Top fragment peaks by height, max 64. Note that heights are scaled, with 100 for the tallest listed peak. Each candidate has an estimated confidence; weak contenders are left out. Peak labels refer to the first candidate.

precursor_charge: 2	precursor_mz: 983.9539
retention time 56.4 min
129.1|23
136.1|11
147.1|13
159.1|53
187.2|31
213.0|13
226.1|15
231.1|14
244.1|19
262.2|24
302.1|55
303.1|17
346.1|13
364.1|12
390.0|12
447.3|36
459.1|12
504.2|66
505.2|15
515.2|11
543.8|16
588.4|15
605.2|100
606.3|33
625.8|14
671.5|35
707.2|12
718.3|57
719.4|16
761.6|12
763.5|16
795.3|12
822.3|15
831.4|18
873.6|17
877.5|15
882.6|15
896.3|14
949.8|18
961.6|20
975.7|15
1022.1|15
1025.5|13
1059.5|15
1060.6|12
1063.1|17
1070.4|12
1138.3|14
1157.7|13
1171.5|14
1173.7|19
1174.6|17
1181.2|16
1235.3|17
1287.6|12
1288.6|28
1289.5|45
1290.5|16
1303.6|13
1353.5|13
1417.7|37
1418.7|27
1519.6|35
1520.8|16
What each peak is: [(147.1, "y1 +K"), (262.2, "y2 +D"), (390.0, "y3 +Q"), (447.3, "y4 +G"), (504.2, "y5 +G"), (605.2, "y6 +T"), (718.3, "y7 +L"), (831.4, "y8 +L"), (1059.5, "y10 +NN"), (1173.7, "y11 +N"), (1288.6, "y12 +D"), (1417.7, "y13 +E"), (187.2, "b2 +SV"), (302.1, "b3 +D"), (129.1, "y1-H2O"), (244.1, "y2-H2O"), (159.1, "a2"), (505.2, "y5 isotope"), (606.3, "y6 isotope"), (719.4, "y7 isotope"), (1060.6, "y10 isotope"), (1174.6, "y11 isotope"), (1418.7, "y13 isotope")]
Shortlist:
* SVDFTEDNNNLLTGGQDK - secure, 99%
PTMs: none
Molecular formula: C81H127N23O34
Bonds covered: 14 of 17
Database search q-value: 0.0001
Residues the ladder does not order: S1-V2, F4-T5

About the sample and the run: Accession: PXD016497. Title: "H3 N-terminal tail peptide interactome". organism=Xenopus laevis. The sample: material: egg extract; extract: biotinylated H3.3 N-terminal tail peptide pull-down, streptavidin beads. Cleavage enzyme: trypsin. Mass spectrometer Orbitrap Fusion, fragmentation HCD. The fragment scans are low resolution (about ±0.5 m/z).